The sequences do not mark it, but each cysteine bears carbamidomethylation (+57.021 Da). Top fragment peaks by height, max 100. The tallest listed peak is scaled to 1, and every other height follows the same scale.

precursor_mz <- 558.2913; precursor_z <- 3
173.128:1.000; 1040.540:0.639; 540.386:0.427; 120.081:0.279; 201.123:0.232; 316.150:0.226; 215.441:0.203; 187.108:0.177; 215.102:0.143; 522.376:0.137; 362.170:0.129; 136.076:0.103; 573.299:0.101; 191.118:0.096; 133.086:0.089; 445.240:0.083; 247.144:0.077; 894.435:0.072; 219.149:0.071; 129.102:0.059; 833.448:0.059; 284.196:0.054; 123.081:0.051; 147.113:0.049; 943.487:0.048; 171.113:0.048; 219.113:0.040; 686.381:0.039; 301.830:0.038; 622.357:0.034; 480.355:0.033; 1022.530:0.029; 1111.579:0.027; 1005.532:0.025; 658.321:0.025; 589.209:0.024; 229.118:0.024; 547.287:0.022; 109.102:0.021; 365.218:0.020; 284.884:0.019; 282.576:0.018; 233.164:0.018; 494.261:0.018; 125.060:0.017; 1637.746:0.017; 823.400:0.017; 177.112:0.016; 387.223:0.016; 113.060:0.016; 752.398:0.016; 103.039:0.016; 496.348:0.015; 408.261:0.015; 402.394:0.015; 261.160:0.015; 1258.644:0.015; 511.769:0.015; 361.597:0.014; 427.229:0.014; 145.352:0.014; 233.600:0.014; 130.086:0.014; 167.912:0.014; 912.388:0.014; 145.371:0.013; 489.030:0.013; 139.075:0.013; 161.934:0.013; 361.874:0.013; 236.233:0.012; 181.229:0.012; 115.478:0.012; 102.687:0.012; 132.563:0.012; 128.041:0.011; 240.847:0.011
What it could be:
  SLDVFAPGTYKEFAK - 99%
Modified residues: none | Formula: C79H117N17O23 | Explained intensity: 64% | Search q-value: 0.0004 | Organism: Synechocystis sp. | Stretches of unproven order: S1-L2, G8-Y10, F13-A14
Peaks accounted for: 120.081: F immonium, 129.102: y_1-H2O, 130.086: y_1-NH3, 136.076: Y immonium, 147.113: y_1, 173.128: a_2, 187.108: int(DV-CO), 191.118: int(FA-CO), 201.123: b_2, 215.102: int(DV), 219.113: int(FA), 219.149: int(VF-CO), 229.118: int(LD), 247.144: int(VF), 316.150: b_3, 362.170: int(DVF), 365.218: y_3, 494.261: y_4, 511.769: y_9-H2O++, 547.287: y_10-H2O++, 622.357: y_5, 943.487: y_8, 1022.530: y_9-H2O, 1040.540: y_9, 1111.579: y_10, 1258.644: y_11

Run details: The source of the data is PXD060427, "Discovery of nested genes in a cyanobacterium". Biological source: Synechocystis sp. PCC 6803. High-density culture, rhamnose induction 24 h, bead lysis, DDM solubilisation, anti-FLAG M2 co-IP, FLAG peptide elution; Lys-C/trypsin digestion, StageTip cleanup; EASY-nLC 1200 C18 36 min gradient, Q Exactive HF DDA top7 HCD. Experimental condition: strain: PCC 6803; material: cells; genotype: wild type with plasmid pVZ322S expressing Chr1_116115-3xFLAG; treatment: bait: Chr1_116115-3xFLAG; time: 24 h after rhamnose induction; medium: CD medium (high-density cultivation); extract: anti-FLAG co-immunoprecipitation eluate. The protease used was trypsin. Spectra from Q Exactive HF. Multiply charged fragments may be listed at their singly charged m/z, since the data were charge-deconvoluted.